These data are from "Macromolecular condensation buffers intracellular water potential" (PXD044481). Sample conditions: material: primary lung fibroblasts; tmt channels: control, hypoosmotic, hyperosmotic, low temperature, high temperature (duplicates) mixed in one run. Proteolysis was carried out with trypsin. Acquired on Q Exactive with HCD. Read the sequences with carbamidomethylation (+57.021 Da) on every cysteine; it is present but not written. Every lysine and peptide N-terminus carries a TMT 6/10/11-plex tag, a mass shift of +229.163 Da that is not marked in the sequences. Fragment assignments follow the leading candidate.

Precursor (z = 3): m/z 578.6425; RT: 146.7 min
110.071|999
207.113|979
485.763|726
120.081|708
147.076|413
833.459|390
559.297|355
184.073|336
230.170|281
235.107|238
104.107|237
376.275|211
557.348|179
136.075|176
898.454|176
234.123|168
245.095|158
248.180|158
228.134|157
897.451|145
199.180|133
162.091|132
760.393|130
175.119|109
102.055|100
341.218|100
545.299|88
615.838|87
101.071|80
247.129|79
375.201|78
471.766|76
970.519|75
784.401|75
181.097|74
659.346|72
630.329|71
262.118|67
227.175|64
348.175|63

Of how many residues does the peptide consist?
Number of residues: 12.

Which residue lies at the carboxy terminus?
Glutamine, Q.

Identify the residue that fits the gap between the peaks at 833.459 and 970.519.
The two peaks differ by 137.060; this matches histidine (H), residue mass 137.059.

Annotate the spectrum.
147.076 y1, 557.348 b3, 833.459 b5, 970.519 b6, 485.763 b6(2+), 559.297 b7(2+), 615.838 b8(2+), 245.095 internal PM(ox), 101.071 immonium Q, 102.055 immonium E, 110.071 immonium H, 120.081 immonium F, 230.170 whole tag

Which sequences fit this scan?
VLDFEHFLPM(ox)LQ, probability 85% / VLDFEHFLP(ox)MLQ, probability 10%
The peaks do not settle the modification site.